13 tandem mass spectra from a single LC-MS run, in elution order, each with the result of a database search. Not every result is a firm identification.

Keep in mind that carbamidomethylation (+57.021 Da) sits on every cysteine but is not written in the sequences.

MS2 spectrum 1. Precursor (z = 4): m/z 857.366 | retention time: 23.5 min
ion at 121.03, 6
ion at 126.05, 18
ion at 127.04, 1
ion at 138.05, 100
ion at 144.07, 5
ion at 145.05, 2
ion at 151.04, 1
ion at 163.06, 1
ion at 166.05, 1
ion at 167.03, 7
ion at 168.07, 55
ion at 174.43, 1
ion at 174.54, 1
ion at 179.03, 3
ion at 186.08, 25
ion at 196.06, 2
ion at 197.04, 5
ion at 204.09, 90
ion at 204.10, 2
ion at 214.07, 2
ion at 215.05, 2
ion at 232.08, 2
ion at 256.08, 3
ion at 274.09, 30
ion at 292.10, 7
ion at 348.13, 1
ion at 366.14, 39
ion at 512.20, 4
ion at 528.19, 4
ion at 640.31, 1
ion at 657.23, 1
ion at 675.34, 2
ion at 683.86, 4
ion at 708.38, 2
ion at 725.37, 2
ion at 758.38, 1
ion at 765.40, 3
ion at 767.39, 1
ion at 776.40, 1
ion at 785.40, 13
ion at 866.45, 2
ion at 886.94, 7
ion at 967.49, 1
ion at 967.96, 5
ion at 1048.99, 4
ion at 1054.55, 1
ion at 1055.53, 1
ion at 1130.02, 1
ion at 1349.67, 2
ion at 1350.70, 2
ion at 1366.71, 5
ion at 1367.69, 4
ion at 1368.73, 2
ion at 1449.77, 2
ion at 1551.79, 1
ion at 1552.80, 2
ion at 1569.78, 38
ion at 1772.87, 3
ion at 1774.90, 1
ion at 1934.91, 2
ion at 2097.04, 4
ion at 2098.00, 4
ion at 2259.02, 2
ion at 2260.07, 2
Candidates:
#1 VVN(+2059.73)STTGPGEHLR - 90%
Explained intensity: 83%
Peak identities:
ion	m/z
y6	708.38
y7	765.40
y8	866.45
y9	967.49
y10	1054.55
ox HexNAc fragment	138.05
ox HexNAc fragment	144.07
ox HexNAc-2H2O	168.07
ox HexNAc-H2O	186.08
ox HexNAc	204.09
ox NeuAc-H2O	274.09
ox NeuAc	292.10
ox HexHexNAc	366.14
ox HexHexNAcFuc	512.20
ox Hex2HexNAc	528.19
Y2+Fuc^3	640.31
ox HexHexNAcNeuAc	657.23
Y0^2	683.86
Y1^2	785.40
Y2^2	886.94
Y3^2	967.96
Y4^2	1048.99
Y5^2	1130.02
Y0	1366.71
Y1	1569.78
Y2	1772.87
Y3	1934.91
Y5	2259.02

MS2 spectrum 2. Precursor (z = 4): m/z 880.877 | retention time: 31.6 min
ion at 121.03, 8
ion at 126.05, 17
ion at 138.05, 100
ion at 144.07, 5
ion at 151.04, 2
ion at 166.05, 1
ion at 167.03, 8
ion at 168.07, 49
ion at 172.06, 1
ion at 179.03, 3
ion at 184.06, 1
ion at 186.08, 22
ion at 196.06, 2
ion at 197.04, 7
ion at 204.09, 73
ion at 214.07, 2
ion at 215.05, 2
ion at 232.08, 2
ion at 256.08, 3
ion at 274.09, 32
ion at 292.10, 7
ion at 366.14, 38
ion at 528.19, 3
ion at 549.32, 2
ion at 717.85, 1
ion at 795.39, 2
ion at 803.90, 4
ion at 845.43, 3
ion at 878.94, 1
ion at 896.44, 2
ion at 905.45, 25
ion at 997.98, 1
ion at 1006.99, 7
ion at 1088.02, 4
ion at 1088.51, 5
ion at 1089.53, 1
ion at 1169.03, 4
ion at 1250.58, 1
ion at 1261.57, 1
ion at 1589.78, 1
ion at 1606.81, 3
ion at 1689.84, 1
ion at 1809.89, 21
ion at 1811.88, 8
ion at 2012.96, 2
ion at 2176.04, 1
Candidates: unidentified

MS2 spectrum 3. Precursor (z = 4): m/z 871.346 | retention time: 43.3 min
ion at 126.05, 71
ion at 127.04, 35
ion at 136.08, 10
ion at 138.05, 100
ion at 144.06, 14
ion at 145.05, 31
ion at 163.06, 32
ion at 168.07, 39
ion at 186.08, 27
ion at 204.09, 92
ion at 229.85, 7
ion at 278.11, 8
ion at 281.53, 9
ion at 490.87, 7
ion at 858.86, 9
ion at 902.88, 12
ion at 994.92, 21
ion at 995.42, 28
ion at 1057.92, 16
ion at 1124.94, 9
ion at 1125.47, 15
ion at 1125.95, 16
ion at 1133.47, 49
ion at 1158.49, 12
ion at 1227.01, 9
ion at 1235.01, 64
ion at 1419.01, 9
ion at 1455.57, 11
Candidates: not identified

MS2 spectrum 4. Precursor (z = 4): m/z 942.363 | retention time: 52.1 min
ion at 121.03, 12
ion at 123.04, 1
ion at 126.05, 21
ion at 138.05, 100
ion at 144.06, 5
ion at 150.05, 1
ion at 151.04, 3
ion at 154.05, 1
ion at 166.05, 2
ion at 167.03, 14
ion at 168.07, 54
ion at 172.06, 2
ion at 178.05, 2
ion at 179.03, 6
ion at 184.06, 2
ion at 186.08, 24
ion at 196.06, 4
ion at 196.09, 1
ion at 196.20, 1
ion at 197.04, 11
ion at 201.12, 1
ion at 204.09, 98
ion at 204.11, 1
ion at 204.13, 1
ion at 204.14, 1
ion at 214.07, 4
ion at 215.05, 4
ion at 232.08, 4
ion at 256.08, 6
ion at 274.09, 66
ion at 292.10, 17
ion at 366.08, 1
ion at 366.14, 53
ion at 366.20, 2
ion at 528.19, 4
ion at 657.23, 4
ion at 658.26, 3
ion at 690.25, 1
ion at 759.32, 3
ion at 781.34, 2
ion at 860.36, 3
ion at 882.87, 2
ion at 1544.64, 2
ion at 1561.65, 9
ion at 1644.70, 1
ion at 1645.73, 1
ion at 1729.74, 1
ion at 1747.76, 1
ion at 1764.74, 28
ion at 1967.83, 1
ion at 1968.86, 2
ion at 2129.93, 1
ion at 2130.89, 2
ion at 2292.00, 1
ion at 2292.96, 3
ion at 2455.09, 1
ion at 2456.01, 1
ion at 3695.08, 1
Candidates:
#1 ISEEN(+2204.77)ETTCYMGK - 90%
Explained intensity: 79%
Peak identities:
ion	m/z
y2	204.14
y5	658.26
y6	759.32
y7	860.36
b2	201.12
ox HexNAc fragment	138.05
ox HexNAc fragment	144.06
ox HexNAc-2H2O	168.07
ox HexNAc-H2O	186.08
ox HexNAc	204.09
ox NeuAc-H2O	274.09
ox NeuAc	292.10
ox HexHexNAc	366.14
ox Hex2HexNAc	528.19
ox HexHexNAcNeuAc	657.23
Y0^2	781.34
Y1^2	882.87
Y0	1561.65
Y1	1764.74
Y2	1967.83

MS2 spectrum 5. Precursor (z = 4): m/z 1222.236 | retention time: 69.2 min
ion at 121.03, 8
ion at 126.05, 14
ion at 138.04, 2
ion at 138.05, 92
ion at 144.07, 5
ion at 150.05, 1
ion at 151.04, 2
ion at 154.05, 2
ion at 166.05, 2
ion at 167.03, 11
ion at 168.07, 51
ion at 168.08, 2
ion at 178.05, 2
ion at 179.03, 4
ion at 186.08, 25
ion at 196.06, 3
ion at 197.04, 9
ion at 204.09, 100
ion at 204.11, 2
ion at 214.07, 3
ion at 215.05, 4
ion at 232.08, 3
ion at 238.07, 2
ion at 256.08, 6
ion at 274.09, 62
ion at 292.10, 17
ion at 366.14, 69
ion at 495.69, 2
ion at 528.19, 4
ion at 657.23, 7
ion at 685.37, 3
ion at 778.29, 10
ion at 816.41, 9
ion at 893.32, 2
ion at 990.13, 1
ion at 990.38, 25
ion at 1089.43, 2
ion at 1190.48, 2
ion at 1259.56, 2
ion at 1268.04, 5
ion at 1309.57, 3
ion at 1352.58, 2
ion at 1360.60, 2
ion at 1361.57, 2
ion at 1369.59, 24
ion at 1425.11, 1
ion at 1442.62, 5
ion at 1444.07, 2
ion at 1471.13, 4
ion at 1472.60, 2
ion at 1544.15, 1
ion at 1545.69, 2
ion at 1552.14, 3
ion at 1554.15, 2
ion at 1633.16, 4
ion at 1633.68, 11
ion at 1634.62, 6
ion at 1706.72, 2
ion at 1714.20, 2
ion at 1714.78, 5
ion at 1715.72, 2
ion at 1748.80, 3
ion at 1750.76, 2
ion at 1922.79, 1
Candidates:
#1 KVSCPIMPCSN(+2350.83)ATVPDGECCPR - 90%
Explained intensity: 80%
Peak identities:
ion	m/z
y6	778.29
y7	893.32
y8	990.38
y8^2	495.69
y9	1089.43
y10	1190.48
b6	685.37
b7	816.41
b14	1545.69
ox HexNAc fragment	138.05
ox HexNAc fragment	144.07
ox HexNAc-2H2O	168.07
ox HexNAc-H2O	186.08
ox HexNAc	204.09
ox NeuAc-H2O	274.09
ox NeuAc	292.10
ox HexHexNAc	366.14
ox Hex2HexNAc	528.19
ox HexHexNAcNeuAc	657.23
Y0^2	1268.04
Y1^2	1369.59
Y1+Fuc^2	1442.62
Y2^2	1471.13
Y2+Fuc^2	1544.15
Y3^2	1552.14
Y4^2	1633.16
Y5^2	1714.20

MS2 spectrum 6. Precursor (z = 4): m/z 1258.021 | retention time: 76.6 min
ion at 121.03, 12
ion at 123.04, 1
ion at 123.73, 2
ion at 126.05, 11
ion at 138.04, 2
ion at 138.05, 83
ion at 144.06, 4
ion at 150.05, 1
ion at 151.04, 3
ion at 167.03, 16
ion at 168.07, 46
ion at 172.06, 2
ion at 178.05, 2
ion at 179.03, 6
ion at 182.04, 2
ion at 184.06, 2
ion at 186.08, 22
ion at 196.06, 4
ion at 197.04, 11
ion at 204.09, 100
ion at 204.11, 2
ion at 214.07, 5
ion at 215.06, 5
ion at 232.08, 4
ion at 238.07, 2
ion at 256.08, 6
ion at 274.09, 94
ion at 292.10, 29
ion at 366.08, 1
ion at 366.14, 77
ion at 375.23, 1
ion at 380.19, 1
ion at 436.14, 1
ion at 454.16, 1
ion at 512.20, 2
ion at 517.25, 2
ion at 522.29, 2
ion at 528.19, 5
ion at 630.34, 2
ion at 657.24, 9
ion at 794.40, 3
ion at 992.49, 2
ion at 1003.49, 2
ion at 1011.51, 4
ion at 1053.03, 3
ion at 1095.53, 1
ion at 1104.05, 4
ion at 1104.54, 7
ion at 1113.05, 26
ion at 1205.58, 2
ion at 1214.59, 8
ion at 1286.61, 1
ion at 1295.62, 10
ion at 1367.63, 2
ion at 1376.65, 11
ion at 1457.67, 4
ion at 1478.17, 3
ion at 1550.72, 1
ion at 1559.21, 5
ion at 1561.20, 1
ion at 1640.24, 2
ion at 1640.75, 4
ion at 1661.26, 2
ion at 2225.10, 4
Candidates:
#1 ELHHLQEQN(+3007.06)VSNAFLDK - 90%
Explained intensity: 79%
Peak identities:
ion	m/z
y3	375.23
y4	522.29
y7	794.40
b3	380.19
b4	517.25
b5	630.34
ox HexNAc fragment	138.05
ox HexNAc fragment	144.06
ox HexNAc-2H2O	168.07
ox HexNAc-H2O	186.08
ox HexNAc	204.09
ox NeuAc-H2O	274.09
ox NeuAc	292.10
ox HexHexNAc	366.14
ox HexHexNAcFuc	512.20
ox Hex2HexNAc	528.19
ox HexHexNAcNeuAc	657.24
Y0^2	1011.51
Y1^2	1113.05
Y2^2	1214.59
Y3^2	1295.62
Y4^2	1376.65
Y5^2	1457.67
Y1	2225.10

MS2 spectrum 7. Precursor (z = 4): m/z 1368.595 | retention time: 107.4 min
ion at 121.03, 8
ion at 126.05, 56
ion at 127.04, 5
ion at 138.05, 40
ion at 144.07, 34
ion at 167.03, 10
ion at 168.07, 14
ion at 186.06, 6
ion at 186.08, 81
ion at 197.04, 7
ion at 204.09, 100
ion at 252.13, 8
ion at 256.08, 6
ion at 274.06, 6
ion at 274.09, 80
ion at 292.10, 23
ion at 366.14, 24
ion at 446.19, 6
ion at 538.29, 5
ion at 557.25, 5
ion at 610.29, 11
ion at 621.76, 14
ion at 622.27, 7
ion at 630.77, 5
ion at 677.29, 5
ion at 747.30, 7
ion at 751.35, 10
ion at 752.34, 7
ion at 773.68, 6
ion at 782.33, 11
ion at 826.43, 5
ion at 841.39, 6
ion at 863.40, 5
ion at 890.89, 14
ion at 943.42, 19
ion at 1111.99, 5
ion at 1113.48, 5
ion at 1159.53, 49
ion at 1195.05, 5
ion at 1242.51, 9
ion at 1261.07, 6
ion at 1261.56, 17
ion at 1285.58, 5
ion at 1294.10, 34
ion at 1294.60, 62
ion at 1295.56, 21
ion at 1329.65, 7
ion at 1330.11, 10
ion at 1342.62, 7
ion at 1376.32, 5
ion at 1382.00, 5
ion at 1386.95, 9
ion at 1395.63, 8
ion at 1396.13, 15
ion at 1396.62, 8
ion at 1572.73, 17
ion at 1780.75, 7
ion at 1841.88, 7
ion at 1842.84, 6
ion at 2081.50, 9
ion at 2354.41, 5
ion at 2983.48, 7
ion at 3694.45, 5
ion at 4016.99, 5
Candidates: not identified

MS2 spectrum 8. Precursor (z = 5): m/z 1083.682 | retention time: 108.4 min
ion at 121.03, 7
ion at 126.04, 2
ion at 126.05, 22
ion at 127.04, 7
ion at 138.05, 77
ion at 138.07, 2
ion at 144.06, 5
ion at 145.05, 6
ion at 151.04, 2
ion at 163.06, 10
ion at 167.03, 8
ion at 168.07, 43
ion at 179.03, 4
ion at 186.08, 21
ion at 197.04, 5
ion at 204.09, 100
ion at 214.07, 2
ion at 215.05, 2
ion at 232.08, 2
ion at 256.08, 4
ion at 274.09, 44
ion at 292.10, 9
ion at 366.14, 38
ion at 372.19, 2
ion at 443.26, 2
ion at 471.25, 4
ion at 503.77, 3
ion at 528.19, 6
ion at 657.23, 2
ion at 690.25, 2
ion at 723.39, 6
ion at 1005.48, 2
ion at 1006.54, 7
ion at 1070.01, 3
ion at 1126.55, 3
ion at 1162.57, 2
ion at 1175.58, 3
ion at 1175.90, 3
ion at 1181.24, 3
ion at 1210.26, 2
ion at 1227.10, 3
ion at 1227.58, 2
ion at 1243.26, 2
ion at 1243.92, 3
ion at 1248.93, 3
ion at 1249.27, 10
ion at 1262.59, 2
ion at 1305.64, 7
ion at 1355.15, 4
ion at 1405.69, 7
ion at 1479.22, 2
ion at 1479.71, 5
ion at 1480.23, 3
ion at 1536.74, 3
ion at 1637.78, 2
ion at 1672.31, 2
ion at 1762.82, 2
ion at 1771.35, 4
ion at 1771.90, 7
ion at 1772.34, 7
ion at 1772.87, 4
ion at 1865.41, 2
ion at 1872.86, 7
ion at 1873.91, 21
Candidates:
#1 SLGNVN(+1872.65)FTVSAEALESQELCGTEVPSVPEHGRK - 90%
Explained intensity: 72%
Peak identities:
ion	m/z
y6	723.39
y9	1006.54
y9^2	503.77
y18^2	1005.48
y19^2	1070.01
y20^2	1126.55
y24^2	1305.64
y25^2	1355.15
y26^2	1405.69
y27^2	1479.22
b4	372.19
b5	471.25
a5	443.26
ox HexNAc fragment	138.05
ox HexNAc fragment	144.06
ox HexNAc-2H2O	168.07
ox HexNAc-H2O	186.08
ox HexNAc	204.09
ox NeuAc-H2O	274.09
ox NeuAc	292.10
ox HexHexNAc	366.14
ox Hex2HexNAc	528.19
ox HexHexNAcNeuAc	657.23
Y0^3	1181.24
Y1^3	1248.93
Y0^2	1771.35
Y1^3+i	1249.27
y27^2+i	1479.71

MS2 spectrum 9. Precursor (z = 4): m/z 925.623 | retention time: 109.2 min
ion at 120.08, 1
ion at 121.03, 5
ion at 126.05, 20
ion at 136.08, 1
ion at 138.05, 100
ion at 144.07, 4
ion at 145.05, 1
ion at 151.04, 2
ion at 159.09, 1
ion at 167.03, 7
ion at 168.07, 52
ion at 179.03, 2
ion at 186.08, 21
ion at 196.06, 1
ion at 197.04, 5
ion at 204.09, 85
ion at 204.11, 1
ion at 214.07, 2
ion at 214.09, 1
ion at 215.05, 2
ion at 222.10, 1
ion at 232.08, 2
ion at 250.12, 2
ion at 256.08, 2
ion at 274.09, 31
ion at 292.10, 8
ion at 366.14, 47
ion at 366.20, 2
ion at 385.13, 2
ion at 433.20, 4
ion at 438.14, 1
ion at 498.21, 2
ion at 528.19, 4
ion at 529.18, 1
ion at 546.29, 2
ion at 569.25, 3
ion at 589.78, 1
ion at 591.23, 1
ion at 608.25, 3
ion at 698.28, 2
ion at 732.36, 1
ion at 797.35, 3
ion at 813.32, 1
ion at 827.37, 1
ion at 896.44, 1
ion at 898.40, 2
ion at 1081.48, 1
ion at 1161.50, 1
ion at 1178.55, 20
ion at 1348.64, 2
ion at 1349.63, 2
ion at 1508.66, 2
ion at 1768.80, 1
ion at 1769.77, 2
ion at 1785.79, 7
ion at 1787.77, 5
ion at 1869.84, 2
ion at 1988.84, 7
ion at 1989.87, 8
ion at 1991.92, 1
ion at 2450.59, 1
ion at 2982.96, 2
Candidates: unknown

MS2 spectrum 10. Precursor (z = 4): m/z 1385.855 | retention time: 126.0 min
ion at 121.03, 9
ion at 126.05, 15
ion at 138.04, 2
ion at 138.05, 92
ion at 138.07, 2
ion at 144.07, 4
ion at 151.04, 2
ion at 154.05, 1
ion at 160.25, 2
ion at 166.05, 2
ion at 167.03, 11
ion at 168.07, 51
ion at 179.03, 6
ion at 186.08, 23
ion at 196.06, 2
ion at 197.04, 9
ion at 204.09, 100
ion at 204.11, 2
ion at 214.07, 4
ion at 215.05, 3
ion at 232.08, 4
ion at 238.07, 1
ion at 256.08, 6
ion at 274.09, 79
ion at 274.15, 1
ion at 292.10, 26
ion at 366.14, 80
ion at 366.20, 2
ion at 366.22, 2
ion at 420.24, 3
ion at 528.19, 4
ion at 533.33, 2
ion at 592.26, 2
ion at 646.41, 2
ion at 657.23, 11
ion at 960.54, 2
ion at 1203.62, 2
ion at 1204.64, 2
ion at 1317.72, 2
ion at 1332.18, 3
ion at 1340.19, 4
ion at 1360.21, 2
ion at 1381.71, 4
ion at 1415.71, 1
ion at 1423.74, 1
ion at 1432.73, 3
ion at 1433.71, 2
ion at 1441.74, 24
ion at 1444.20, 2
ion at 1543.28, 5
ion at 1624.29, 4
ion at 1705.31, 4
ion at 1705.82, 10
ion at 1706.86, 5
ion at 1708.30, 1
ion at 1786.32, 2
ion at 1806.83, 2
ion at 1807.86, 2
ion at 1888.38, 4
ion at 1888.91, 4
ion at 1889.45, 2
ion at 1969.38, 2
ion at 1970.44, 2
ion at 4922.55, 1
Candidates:
#1 MVSHHN(+2861.00)LTTGATLINEQWLLTTAK - 90%
Explained intensity: 79%
Peak identities:
ion	m/z
y4	420.24
y5	533.33
y6	646.41
y8	960.54
y10	1203.62
b5	592.26
ox HexNAc fragment	138.05
ox HexNAc fragment	144.07
ox HexNAc-2H2O	168.07
ox HexNAc-H2O	186.08
ox HexNAc	204.09
ox NeuAc-H2O	274.09
ox NeuAc	292.10
ox HexHexNAc	366.14
ox Hex2HexNAc	528.19
ox HexHexNAcNeuAc	657.23
Y0^2	1340.19
Y1^2	1441.74
Y2^2	1543.28
Y3^2	1624.29
Y4^2	1705.31
Y4^2+i	1705.82

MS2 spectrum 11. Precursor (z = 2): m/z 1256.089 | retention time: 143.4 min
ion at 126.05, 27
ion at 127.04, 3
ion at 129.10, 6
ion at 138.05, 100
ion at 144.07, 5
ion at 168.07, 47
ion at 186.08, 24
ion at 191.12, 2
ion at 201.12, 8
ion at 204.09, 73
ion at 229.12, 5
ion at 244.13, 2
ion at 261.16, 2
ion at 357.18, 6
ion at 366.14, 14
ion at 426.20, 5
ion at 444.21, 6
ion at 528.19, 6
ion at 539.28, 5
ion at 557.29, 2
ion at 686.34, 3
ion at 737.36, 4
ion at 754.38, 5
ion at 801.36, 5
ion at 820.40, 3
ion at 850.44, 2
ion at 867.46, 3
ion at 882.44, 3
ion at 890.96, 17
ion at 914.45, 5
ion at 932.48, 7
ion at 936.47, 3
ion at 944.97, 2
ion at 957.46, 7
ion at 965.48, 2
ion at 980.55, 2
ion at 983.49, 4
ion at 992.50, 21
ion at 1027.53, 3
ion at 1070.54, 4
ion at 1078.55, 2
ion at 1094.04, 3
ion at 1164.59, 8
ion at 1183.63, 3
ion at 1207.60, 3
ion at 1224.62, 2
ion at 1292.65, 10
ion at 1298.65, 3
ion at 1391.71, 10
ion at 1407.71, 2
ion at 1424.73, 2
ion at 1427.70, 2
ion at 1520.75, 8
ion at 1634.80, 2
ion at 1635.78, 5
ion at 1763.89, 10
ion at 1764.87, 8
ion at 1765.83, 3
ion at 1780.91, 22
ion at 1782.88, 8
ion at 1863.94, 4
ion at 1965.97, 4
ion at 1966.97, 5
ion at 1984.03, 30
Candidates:
#1 DLQSLEDILHQVEN(+730.26)K - 90%
Explained intensity: 75%
Peak identities:
ion	m/z
y2	261.16
y6	754.38
y7	867.46
y8	980.55
y10	1224.62
y12	1424.73
b2	229.12
b3	357.18
b4	444.21
b5	557.29
b6	686.34
b7	801.36
b8	914.45
b9	1027.53
b10	1164.59
b11	1292.65
b12	1391.71
b13	1520.75
b14	1634.80
y1-18	129.10
y2-17	244.13
y6-17	737.36
y7-17	850.44
y9-17	1078.55
y10-17	1207.60
y12-17	1407.71
b4-18	426.20
b5-18	539.28
a2	201.12
ox HexNAc fragment	138.05
ox HexNAc fragment	144.07
ox HexNAc-2H2O	168.07
ox HexNAc-H2O	186.08
ox HexNAc	204.09
ox HexHexNAc	366.14
ox Hex2HexNAc	528.19
Y0^2	890.96
Y1^2	992.50
Y2^2	1094.04
Y0	1780.91

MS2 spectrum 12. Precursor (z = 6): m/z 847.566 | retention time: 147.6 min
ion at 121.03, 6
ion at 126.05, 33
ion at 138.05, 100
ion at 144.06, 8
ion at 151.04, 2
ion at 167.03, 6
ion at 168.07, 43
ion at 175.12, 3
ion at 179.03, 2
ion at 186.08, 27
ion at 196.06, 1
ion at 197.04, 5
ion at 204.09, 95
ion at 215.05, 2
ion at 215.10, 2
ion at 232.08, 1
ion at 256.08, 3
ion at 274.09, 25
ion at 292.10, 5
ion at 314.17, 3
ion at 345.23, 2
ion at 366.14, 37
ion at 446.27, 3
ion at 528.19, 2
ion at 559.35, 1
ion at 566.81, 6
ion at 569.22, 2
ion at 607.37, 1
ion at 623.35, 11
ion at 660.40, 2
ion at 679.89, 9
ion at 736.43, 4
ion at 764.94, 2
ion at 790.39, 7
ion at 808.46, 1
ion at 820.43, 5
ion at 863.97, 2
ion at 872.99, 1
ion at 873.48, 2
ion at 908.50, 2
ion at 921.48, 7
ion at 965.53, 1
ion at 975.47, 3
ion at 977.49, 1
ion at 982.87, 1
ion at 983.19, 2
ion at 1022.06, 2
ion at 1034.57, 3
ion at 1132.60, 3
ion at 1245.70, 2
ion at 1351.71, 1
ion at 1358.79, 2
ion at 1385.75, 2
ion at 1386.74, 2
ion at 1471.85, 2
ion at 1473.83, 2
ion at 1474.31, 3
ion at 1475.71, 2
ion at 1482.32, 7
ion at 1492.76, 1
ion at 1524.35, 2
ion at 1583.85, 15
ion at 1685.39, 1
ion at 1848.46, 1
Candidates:
#1 LSLHRPALEDLLLGSEAN(+2116.76)LTCTLTGLR - 90%
Explained intensity: 83%
Peak identities:
ion	m/z
y1	175.12
y3	345.23
y4	446.27
y5	559.35
y6	660.40
y7	820.43
y8	921.48
y9	1034.57
y14	1492.76
b5	607.37
b10	1132.60
b10^2	566.81
b11	1245.70
b11^2	623.35
b12	1358.79
b12^2	679.89
b13	1471.85
b13^2	736.43
b14^2	764.94
b15^2	808.46
b16^2	872.99
b17^2	908.50
b18^2	965.53
b19^2	1022.06
y14-17	1475.71
b16-18^2	863.97
b26-17^2	1386.74
ox HexNAc fragment	138.05
ox HexNAc fragment	144.06
ox HexNAc-2H2O	168.07
ox HexNAc-H2O	186.08
ox HexNAc	204.09
ox NeuAc-H2O	274.09
ox NeuAc	292.10
ox HexHexNAc	366.14
ox Hex2HexNAc	528.19
Y0^2	1482.32
Y1^2	1583.85
Y2^2	1685.39
int(ALE)	314.17

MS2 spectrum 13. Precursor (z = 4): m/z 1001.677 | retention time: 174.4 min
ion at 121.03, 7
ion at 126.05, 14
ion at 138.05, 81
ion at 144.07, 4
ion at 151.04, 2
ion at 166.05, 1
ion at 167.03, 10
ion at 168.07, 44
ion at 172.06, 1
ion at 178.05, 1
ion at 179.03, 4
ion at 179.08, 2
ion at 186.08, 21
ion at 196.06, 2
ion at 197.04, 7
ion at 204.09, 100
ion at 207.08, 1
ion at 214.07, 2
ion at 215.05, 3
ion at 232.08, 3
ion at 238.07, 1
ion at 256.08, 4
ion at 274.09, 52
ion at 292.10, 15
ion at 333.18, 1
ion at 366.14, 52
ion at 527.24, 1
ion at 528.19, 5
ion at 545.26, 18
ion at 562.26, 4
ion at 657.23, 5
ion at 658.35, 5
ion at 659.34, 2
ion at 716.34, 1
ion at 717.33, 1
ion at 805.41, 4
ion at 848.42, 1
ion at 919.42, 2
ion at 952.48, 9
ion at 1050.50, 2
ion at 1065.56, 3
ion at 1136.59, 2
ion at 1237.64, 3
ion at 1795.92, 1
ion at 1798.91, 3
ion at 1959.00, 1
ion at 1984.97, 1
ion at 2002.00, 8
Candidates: none found

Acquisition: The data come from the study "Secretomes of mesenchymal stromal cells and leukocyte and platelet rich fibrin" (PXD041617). This sample is of Homo sapiens origin. Recorded for this sample: material: L-PRF conditioned medium; extract: conditioned medium, 3 kDa ultrafiltration. The peptides result from digestion with trypsin. Fragmentation by HCD; spectra measured on LTQ Orbitrap Elite.